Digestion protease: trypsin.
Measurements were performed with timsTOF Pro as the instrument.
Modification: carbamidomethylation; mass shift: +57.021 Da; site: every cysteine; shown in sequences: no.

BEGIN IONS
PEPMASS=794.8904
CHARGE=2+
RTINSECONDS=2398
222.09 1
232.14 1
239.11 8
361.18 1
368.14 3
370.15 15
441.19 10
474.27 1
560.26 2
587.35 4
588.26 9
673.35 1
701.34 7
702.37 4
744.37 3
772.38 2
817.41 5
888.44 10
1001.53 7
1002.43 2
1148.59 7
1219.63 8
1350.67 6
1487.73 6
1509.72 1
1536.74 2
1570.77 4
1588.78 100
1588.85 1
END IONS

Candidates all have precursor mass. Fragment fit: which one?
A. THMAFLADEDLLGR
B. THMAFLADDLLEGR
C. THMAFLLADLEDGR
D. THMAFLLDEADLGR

THMAFLADDLLEGR, listed as B.

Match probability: 99%
Matched peaks: 232.14 (y2); 239.11 (b2); 361.18 (y3); 370.15 (b3); 441.19 (b4); 474.27 (y4); 560.26 (a5); 587.35 (y5); 588.26 (b5); 673.35 (a6); 701.34 (b6); 702.37 (y6); 744.37 (y13++); 772.38 (b7); 817.41 (y7); 888.44 (y8); 1001.53 (y9); 1002.43 (b9); 1148.59 (y10); 1219.63 (y11); 1350.67 (y12); 1487.73 (y13); 1588.78 (precursor)